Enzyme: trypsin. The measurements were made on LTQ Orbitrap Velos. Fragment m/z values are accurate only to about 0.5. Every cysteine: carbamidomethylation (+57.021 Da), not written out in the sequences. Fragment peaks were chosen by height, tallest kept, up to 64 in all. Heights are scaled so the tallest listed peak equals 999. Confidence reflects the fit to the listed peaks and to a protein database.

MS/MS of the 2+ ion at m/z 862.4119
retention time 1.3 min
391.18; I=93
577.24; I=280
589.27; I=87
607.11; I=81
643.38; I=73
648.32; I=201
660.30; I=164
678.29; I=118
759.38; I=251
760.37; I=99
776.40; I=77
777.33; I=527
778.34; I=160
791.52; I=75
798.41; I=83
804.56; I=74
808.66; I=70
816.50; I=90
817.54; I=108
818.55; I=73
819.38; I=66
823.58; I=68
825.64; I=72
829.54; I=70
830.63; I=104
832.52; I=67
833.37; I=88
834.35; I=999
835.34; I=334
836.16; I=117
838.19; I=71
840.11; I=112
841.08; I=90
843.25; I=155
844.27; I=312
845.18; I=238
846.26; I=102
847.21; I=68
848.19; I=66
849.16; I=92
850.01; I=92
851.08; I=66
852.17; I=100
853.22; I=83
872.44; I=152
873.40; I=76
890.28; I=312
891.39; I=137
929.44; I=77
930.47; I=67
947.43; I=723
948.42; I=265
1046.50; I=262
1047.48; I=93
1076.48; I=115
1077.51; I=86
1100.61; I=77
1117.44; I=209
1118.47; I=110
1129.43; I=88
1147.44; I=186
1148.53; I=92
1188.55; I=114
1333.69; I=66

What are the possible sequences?
TFTDAAAVIGEAWESR [99%]

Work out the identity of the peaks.
y3 = 391.18, y4 = 577.24, y5 = 648.32, y7 = 834.35, y8 = 947.43, y9 = 1046.50, y10 = 1117.44, y11 = 1188.55, b6 = 607.11, b7 = 678.29, b9 = 890.28, b11 = 1076.48, b12 = 1147.44, b13 = 1333.69, y10-17 = 1100.61, b6-18 = 589.27, b7-18 = 660.30, b8-18 = 759.38, b9-18 = 872.44, b12-18 = 1129.43, y6 or b8 = 777.33, b8-18 M+1 = 760.37, y7 M+1 = 835.34, b9-18 M+1 = 873.40, b9 M+1 = 891.39, y8 M+1 = 948.42, y9 M+1 = 1047.48, b11 M+1 = 1077.51, y10 M+1 = 1118.47, b12 M+1 = 1148.53

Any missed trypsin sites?
Missed sites: 0.

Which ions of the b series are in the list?
b6, b7, b9, b11, b12 and b13.

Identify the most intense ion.
The peak at m/z 834.35 belongs to y7, i.e. the last 7 residues (GEAWESR), charge 1+.